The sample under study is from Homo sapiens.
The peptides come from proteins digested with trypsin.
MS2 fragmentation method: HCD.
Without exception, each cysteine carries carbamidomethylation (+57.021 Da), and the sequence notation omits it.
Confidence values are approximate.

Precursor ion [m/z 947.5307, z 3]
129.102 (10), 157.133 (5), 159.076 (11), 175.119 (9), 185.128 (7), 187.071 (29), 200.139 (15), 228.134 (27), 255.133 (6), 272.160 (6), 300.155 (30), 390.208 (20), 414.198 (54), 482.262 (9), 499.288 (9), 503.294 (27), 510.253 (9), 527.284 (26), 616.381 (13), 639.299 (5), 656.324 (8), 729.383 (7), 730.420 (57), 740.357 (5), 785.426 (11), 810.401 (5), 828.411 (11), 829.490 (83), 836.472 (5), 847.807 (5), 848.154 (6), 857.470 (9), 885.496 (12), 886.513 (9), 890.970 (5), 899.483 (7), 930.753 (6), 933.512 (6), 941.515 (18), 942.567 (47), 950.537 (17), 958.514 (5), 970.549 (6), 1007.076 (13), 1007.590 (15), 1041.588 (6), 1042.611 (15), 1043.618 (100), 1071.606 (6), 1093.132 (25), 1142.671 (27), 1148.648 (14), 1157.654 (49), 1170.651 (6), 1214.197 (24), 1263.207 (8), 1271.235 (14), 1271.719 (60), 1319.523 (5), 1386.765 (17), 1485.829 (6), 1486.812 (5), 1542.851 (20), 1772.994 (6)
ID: DALNIETAIKTKGVDEVTIVNILTNR, almost certain
Theoretical neutral mass: 2839.5655 Da
Error: +1.7 ppm
Backbone bonds with an ion: 21 of 25
Source protein: Annexin A2 (ANXA2, P07355)
Residues: 38-63
Protein's organism: Homo sapiens
Neutral mass: 2839.570 Da
Order not fixed by the main ion series: D1-A2, K10-T11, E16-V17, T24-N25
Annotation: y1 (175.119); y3 (390.208); y4 (503.294); y5 (616.381); y6 (730.420); y7 (829.490); y8 (942.567); y9 (1043.618); y11 (1271.719); y12 (1386.765); y13 (1485.829); y14 (1542.851); y17^2 (950.537); y18^2 (1007.076); y19^2 (1042.611); y20^2 (1093.132); y21^2 (1157.654); y22^2 (1214.197); y23^3 (847.807); b2 (187.071); b3 (300.155); b4 (414.198); b5 (527.284); b6 (656.324); b8 (828.411); b11 (1170.651); b15^2 (785.426); b17^2 (899.483); y21-H2O^2 (1148.648); b5-NH3 (510.253); b6-NH3 (639.299); b7-NH3 (740.357); b8-H2O (810.401); b17-NH3^2 (890.970); a2 (159.076); a3 (272.160); a5 (499.288); prec-H2O^3 (941.515); internal-AL-CO (157.133); internal-AL (185.128); internal-LN-CO (200.139); internal-LN (228.134)